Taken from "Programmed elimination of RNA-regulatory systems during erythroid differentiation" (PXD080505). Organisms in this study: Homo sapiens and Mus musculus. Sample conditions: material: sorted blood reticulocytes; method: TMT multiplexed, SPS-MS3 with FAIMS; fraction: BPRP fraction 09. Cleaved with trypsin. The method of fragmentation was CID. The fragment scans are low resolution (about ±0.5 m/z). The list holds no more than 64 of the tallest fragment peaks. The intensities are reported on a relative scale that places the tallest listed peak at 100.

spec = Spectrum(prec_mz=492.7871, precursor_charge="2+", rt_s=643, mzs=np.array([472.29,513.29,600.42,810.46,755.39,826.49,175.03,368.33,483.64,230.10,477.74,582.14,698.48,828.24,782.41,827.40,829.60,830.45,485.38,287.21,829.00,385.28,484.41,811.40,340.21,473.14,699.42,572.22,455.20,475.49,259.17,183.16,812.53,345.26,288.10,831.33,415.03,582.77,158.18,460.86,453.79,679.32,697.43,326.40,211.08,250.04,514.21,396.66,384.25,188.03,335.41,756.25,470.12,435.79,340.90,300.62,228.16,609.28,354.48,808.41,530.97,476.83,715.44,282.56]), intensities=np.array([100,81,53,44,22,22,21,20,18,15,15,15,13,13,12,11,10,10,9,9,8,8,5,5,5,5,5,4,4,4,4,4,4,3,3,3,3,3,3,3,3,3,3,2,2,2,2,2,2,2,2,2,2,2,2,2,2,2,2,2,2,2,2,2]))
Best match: [TMT6plex]-GPESPLR, 98%
Molecular formula: C40[13C]4H74N11[15N]O13
Bonds covered: 6 of 6
Source protein: Junction-mediating and -regulatory protein (Jmy, Q9QXM1)
Position in protein: 127-133
Precursor neutral mass: 983.560 Da
Stretches of unproven order: none
Peak labels: 158.18: y1-NH3, 175.03: y1, 259.17: a1, 287.21: b1, 368.33: y3-NH3, 384.25: b2, 385.28: y3, 455.20: y4-NH3, 472.29: y4, 473.14: y4 M+1, 483.64: parent-H2O++, 485.38: a3, 513.29: b3, 514.21: b3 M+1, 600.42: b4, 679.32: b5-H2O, 697.43: b5, 698.48: y6, 699.42: y6 M+1, 810.46: b6, 811.40: b6 M+1